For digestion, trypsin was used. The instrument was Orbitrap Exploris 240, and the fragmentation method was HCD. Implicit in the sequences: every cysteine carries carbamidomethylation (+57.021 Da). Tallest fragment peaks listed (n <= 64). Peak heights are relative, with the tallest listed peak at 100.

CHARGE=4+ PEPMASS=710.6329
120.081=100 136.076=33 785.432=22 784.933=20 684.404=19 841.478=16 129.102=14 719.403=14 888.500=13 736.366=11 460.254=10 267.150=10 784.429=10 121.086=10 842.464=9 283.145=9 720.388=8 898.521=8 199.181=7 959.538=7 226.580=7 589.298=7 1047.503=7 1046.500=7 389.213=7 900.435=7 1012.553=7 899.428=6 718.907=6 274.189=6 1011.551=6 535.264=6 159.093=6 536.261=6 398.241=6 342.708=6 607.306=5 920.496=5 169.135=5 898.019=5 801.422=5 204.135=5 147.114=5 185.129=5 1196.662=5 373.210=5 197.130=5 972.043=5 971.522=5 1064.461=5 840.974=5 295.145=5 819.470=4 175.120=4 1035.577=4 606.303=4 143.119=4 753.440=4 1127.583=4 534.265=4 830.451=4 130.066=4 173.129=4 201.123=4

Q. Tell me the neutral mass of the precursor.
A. The expression (m/z − 1.00728) × 4 evaluates to 2838.502 Da.

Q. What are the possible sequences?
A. LAEIKHSRLAM(ox)VAMLIFYFEAGQGK
P(correct): 95%
Alternatives: LAEIKHSRLAMVAM(ox)LIFYFEAGQGK [5%]
The peaks do not settle the modification site.

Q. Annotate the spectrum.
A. [(120.081, "immonium F"), (121.086, "immonium F M+1"), (129.102, "y1-H2O"), (136.076, "immonium Y"), (147.114, "y1"), (185.129, "b2"), (204.135, "y2"), (389.213, "y4"), (460.254, "y5"), (589.298, "y6"), (718.907, "b13^2"), (736.366, "y7"), (784.429, "b14^2"), (840.974, "b15^2"), (888.500, "b16-H2O^2"), (899.428, "y8"), (900.435, "y8 M+1"), (1046.500, "y9"), (1047.503, "y9 M+1")]